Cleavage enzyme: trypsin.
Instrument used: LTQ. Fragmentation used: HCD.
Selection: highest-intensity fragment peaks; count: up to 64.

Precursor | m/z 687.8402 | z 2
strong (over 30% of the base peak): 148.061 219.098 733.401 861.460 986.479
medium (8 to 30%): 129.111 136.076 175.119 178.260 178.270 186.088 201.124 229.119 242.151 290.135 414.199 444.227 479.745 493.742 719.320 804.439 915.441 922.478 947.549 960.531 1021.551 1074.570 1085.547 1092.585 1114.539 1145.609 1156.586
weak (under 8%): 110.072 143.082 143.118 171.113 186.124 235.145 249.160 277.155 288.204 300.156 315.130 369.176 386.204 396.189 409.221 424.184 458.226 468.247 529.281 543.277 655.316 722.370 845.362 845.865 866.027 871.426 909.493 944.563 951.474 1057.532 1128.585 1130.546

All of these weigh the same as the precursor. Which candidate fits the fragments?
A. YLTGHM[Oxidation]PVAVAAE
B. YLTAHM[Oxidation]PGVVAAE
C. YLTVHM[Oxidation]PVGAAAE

YLTGHM[Oxidation]PVAVAAE, labeled A. Matched b and y ions per candidate: 12 for A, 9 for B and 7 for C.

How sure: high
Interpreted peaks: b9 at 986.48, y1 at 148.06, y2 at 219.10, b10 at 1085.55, b6 at 719.32, b9^2 at 493.74, Imm-Y at 136.08, b11 at 1156.59, b8 at 915.44, b10-64 at 1021.55, b11-64 at 1092.59, internal AVA at 242.15, b9-64 at 922.48, y3 at 290.14, b10^2 at 543.28, a2 at 249.16, b8^2 at 458.23, internal LTGH at 409.22, Imm-H at 110.07, b2 at 277.16, a11 at 1128.59